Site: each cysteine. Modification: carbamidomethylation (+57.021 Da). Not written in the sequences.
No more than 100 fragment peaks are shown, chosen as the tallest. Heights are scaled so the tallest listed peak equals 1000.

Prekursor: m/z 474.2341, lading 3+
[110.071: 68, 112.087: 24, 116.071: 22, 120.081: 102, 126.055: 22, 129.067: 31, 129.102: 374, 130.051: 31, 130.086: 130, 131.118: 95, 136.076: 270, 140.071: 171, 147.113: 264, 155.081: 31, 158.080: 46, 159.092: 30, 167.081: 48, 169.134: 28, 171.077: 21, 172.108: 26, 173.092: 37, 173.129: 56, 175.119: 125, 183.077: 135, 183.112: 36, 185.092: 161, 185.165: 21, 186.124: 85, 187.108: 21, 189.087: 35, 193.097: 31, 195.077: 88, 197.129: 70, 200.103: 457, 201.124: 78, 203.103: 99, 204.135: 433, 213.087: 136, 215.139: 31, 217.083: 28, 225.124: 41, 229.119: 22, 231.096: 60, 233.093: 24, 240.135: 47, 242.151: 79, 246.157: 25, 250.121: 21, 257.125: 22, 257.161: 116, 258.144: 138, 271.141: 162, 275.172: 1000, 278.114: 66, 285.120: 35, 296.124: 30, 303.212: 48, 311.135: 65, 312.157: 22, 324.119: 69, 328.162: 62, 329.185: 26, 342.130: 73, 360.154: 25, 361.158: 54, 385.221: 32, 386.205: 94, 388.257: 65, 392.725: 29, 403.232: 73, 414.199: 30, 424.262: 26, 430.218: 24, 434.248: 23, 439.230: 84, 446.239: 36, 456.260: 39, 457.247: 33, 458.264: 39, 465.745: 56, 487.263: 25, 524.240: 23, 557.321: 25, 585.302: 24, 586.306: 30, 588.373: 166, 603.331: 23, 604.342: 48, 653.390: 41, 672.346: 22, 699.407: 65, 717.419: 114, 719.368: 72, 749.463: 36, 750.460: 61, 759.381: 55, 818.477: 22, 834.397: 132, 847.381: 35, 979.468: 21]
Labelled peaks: 147.113: y(1) +K; 204.135: y(2) +G; 434.248: y(4) +MV; 672.346: y(6) +TH; 759.381: y(7) +S; 979.468: y(9) +GY; 242.151: b(2) +LQ; 129.102: y(1)-H2O; 130.086: y(1)-NH3; 186.124: y(2)-H2O; 187.108: y(2)-NH3; 328.162: y(6)-NH3²⁺; 225.124: b(2)-NH3; 110.071: imm(H); 136.076: imm(Y)
Possible sequences: {"LQEAGYSTHMVGK": 0.99}
Modified residues: none; Calculated monoisotopic mass: 1419.6816 Da; Matched intensity: 24%; Cleavages seen: 7 of 12; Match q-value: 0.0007; From protein: Arylsulfatase I (ARSI, Q5FYB1); Precursor neutral mass: 1419.680 Da; Stretches of unproven order: L1-Q2, E3-A4, G5-Y6, T8-H9, M10-V11

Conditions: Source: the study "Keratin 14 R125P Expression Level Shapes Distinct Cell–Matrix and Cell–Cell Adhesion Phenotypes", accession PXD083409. Sample organism: Homo sapiens. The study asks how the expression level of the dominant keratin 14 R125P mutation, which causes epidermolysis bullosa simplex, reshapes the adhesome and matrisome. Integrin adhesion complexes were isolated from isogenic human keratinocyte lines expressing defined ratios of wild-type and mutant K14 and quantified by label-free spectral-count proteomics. Sample conditions: material: integrin adhesion complexes from keratinocytes; time: 72 h culture; extract: DTBP-crosslinked integrin adhesion complex isolation, in-gel trypsin digestion. Proteins were digested with trypsin. Acquisition instrument: Q Exactive HF.